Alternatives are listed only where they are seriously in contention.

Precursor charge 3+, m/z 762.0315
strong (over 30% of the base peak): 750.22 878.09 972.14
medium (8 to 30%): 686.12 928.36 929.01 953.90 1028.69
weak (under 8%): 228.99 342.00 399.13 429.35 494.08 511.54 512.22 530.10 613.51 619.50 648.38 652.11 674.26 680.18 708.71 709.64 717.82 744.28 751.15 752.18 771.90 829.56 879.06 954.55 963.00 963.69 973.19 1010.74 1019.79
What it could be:
* DLLSTPDPAAAGQGQHHQNGNR (very likely, 90%)
Molecular formula: C93H146N34O34
Precursor mass error: -0.6 ppm
Share of listed intensity explained: 60%
Protein match: Os06g0730800 protein (Os06g0730800, B9FR11)
Residues: 19-40
Neutral mass: 2283.073 Da
Annotation: 878.09 -> y17(2+); 972.14 -> y19(2+); 928.36 -> y18(2+); 1028.69 -> y20(2+); 686.12 -> y20(3+); 512.22 -> b5-H2O; 342.00 -> b3; 530.10 -> b5; 228.99 -> b2

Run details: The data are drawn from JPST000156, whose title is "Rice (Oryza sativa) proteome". Sample species: Oryza sativa. The proteins underwent trypsin digestion. Measured on LTQ Orbitrap. Fragment tolerance: 0.5 m/z.